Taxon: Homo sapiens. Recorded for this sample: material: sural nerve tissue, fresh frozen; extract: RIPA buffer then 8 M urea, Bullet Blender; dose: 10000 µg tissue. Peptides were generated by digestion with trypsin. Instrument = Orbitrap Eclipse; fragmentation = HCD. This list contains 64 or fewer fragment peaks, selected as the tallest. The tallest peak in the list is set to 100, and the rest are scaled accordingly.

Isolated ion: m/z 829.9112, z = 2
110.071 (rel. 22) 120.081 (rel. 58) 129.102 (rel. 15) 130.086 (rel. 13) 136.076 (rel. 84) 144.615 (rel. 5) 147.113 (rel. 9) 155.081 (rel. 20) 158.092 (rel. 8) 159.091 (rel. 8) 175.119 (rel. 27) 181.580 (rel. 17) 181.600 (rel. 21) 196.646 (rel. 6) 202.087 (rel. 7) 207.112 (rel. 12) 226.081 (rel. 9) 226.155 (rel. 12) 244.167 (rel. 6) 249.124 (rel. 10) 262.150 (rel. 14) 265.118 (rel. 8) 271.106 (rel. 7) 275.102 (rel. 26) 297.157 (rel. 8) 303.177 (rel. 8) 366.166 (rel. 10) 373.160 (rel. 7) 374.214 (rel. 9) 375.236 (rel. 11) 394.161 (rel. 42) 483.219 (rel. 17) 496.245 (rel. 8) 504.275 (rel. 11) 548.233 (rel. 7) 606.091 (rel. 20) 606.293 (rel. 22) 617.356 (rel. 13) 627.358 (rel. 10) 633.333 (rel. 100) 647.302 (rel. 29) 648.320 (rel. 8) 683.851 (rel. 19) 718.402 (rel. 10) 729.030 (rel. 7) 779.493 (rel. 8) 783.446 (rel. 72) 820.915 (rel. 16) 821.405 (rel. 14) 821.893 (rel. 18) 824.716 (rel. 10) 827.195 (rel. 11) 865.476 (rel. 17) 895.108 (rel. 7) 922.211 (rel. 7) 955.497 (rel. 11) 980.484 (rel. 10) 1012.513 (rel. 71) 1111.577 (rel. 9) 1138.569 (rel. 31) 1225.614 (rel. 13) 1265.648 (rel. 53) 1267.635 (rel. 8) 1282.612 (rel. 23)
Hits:
  (ac)-SYTPGVGGDPAQLAQR | firm
Modified residues: acetylation on the N-terminus
Formula: C71H111N21O25
Intensity explained: 54%
Bonds covered: 9 of 15
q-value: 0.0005
From protein: Syntaxin-7 (STX7, O15400)
Annotated peaks:
imm(Y): 136.076
int PG: 155.081
y1-NH3: 158.092
y1: 175.119
a2: 265.118
b2-H2O: 275.102
int PAQ: 297.157
y2: 303.177
a3: 366.166
y3: 374.214
b3: 394.161
int PGVGGD: 483.219
b5: 548.233
y13++: 633.333
b6: 647.302
y14++: 683.851
y7: 783.446
parent-NH3++: 821.405
y9: 955.497
y10: 1012.513
y11: 1111.577
y13: 1265.648